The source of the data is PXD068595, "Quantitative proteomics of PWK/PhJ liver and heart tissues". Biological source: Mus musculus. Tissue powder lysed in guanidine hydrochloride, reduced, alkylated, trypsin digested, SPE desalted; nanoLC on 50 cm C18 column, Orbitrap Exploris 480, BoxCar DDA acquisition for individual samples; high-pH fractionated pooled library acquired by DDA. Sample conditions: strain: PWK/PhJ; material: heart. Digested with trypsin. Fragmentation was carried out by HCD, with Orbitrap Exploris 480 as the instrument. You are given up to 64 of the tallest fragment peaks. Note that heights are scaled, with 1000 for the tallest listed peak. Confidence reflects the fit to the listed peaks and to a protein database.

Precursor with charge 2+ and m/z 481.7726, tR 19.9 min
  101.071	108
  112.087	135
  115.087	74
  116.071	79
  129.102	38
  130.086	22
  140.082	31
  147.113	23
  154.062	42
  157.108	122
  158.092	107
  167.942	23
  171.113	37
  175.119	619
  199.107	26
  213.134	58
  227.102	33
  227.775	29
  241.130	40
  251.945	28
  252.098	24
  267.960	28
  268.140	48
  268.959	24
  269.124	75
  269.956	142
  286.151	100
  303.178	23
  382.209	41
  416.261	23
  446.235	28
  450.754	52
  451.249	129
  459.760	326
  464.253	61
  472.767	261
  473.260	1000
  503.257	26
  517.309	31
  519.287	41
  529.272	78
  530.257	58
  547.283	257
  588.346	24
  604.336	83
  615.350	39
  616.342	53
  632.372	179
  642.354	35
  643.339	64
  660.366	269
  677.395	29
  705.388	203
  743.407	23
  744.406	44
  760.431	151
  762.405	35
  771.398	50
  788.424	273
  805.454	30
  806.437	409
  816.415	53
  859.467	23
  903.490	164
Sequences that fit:
1. RTTSTLQR, probability 99%
Modified residues: none
Chemical formula: C38H71N15O14
Monoisotopic mass: 961.5305 Da
Precursor mass error: +0.2 ppm
Share of listed intensity explained: 70%
Bonds covered: 7 of 7
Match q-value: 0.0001
Measured neutral mass: 961.531 Da
Fragment ions:
  101.071 immonium Q
  112.087 immonium R-NH3
  157.108 y1-H2O
  158.092 y1-NH3
  175.119 y1
  241.130 b2-NH3
  286.151 y2-NH3
  303.178 y2
  416.261 y3
  446.235 b4
  472.767 prec-H2O 2+
  473.260 prec-NH3 2+
  517.309 y4
  519.287 a5
  529.272 b5-H2O
  530.257 b5-NH3
  547.283 b5
  604.336 y5
  632.372 a6
  642.354 b6-H2O
  643.339 b6-NH3
  660.366 b6
  705.388 y6
  760.431 a7
  771.398 b7-NH3
  788.424 b7
  806.437 y7